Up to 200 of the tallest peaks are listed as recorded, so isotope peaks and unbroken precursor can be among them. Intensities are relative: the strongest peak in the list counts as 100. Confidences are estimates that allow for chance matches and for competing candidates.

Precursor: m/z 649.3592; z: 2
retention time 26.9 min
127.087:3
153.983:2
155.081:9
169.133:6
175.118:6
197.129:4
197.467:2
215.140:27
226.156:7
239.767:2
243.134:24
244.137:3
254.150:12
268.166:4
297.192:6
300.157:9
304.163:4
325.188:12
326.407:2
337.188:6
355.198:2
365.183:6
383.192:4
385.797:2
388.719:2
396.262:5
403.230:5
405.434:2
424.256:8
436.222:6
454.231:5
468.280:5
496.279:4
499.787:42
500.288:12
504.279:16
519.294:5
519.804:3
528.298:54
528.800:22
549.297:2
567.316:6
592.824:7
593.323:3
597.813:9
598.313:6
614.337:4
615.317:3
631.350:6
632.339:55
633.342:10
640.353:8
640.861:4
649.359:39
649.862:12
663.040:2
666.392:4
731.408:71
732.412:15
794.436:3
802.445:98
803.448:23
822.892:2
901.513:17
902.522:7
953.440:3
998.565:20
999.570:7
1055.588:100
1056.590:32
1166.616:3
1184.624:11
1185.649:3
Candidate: LEGPVAVQTVER, 0.99
Mods: none; Chemical formula: C56H96N16O19; Error: +0.1 ppm; Bond coverage: 11 of 11; Protein's organism: Ferrimicrobium acidiphilum
Peak annotations: 127.087 -> GP-CO internal | 155.081 -> GP internal | 169.133 -> PV-CO internal | 175.118 -> y1 | 197.129 -> PV internal | 215.140 -> a2 | 243.134 -> b2 | 244.137 -> b2 iso1 | 254.150 -> GPV internal | 268.166 -> PVA internal | 300.157 -> b3 | 304.163 -> y2 | 325.188 -> GPVA internal | 383.192 -> EGPV internal | 403.230 -> y3 | 468.280 -> a5 | 496.279 -> b5 | 499.787 -> y9++ | 500.288 -> y9++ iso1 | 504.279 -> y4 | 519.294 -> y10-H2O++ | 528.298 -> y10++ | 528.800 -> y10++ iso1 | 567.316 -> b6 | 592.824 -> y11++ | 593.323 -> y11++ iso1 | 615.317 -> y5-NH3 | 632.339 -> y5 | 633.342 -> y5 iso1 | 640.353 -> precursor-H2O++ | 640.861 -> precursor-H2O++ iso1 | 649.359 -> precursor++ | 649.862 -> precursor++ iso1 | 731.408 -> y6 | 732.412 -> y6 iso1 | 794.436 -> b8 | 802.445 -> y7 | 803.448 -> y7 iso1 | 901.513 -> y8 | 902.522 -> y8 iso1 | 998.565 -> y9 | 999.570 -> y9 iso1 | 1055.588 -> y10 | 1056.590 -> y10 iso1 | 1166.616 -> y11-H2O | 1184.624 -> y11

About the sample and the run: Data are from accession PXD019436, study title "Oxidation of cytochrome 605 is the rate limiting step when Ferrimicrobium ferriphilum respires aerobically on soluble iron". The material is from Ferrimicrobium acidiphilum DSM 19497. The sample: strain: DSM 19497; material: cells. For digestion, trypsin was used. Tandem mass spectra were obtained on Orbitrap Fusion by means of HCD fragmentation.